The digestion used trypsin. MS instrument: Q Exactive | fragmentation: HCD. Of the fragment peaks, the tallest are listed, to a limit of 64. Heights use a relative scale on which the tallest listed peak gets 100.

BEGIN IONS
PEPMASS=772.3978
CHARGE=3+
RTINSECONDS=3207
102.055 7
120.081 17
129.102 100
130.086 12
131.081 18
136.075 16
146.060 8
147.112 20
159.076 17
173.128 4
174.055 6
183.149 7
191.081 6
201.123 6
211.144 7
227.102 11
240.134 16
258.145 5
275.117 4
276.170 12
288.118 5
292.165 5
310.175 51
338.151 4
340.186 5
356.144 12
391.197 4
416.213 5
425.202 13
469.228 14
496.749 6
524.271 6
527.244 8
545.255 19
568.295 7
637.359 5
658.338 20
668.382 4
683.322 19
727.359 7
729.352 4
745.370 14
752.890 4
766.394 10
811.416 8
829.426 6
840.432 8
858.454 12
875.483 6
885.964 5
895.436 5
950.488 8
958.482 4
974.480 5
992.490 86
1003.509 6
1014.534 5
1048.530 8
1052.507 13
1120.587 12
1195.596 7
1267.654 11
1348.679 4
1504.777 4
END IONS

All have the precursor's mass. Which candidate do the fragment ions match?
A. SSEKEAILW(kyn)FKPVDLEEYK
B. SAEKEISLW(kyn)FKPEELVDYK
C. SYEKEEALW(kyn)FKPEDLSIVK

B fits best. b and y ions matched to peaks: 12 for A, 25 for B and 1 for C.

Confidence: 90%
Matched peaks:
102.055,imm(E)
120.081,imm(F)
129.102,y1-H2O
130.086,y1-NH3
131.081,a2
136.075,imm(Y)
147.112,y1
159.076,b2
173.128,int. IS-CO
201.123,int. IS
227.102,int. PE
240.134,int. EK-H2O
258.145,int. EK
276.170,int. FK
288.118,b3
292.165,y2-H2O
310.175,y2
338.151,int. W(kyn)F
356.144,int. PEE
391.197,int. SLW(kyn)
416.213,b4
425.202,y3
469.228,int. PEEL
496.749,y8 2+
524.271,y4
527.244,b5-H2O
545.255,b5
568.295,int. PEELV
637.359,y5
658.338,b6
683.322,int. PEELVD
727.359,b7-H2O
745.370,b7
766.394,y6
829.426,y13 2+
858.454,b8
885.964,y14 2+
895.436,y7
950.488,y15 2+
974.480,y8-H2O
992.490,y8
1003.509,b17 2+
1014.534,y16 2+
1048.530,b9
1120.587,y9
1195.596,b10
1267.654,y10